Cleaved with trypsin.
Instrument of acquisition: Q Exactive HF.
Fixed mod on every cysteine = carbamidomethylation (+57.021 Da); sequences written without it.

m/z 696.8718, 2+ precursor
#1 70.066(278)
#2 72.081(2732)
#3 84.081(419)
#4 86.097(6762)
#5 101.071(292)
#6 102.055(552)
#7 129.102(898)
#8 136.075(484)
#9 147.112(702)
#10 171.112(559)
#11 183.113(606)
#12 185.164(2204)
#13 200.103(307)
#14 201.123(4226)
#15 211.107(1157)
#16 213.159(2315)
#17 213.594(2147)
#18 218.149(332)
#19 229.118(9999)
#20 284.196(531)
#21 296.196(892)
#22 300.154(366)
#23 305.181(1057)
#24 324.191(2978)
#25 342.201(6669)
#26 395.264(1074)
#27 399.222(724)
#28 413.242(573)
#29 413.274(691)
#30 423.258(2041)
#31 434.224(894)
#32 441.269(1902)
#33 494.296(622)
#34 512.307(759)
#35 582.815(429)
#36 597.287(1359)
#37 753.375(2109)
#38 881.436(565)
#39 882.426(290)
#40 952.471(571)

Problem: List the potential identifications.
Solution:
#1 EVIVAQGVYESAK	confident

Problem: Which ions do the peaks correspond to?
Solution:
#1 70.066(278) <unknown>
#2 72.081(2732) <immonium V>
#3 84.081(419) <immonium K-NH3>
#4 86.097(6762) <immonium L/I>
#5 101.071(292) <immonium Q>
#6 102.055(552) <a1>
#7 129.102(898) <y1-H2O>
#8 136.075(484) <immonium Y>
#9 147.112(702) <y1>
#10 171.112(559) <internal VA>
#11 183.113(606) <unknown>
#12 185.164(2204) <internal VI-CO>
#13 200.103(307) <internal AQ>
#14 201.123(4226) <a2>
#15 211.107(1157) <b2-H2O>
#16 213.159(2315) <internal VI>
#17 213.594(2147) <unknown>
#18 218.149(332) <y2>
#19 229.118(9999) <b2>
#20 284.196(531) <internal IVA>
#21 296.196(892) <unknown>
#22 300.154(366) <unknown>
#23 305.181(1057) <y3>
#24 324.191(2978) <b3-H2O>
#25 342.201(6669) <b3>
#26 395.264(1074) <unknown>
#27 399.222(724) <unknown>
#28 413.242(573) <unknown>
#29 413.274(691) <a4>
#30 423.258(2041) <b4-H2O>
#31 434.224(894) <y4>
#32 441.269(1902) <b4>
#33 494.296(622) <b5-H2O>
#34 512.307(759) <b5>
#35 582.815(429) <y11++>
#36 597.287(1359) <y5>
#37 753.375(2109) <y7>
#38 881.436(565) <y8>
#39 882.426(290) <unknown>
#40 952.471(571) <y9>

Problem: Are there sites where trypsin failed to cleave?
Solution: It has none.

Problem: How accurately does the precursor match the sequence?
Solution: m/z calculated: 696.8721. Resulting error: -0.4 ppm.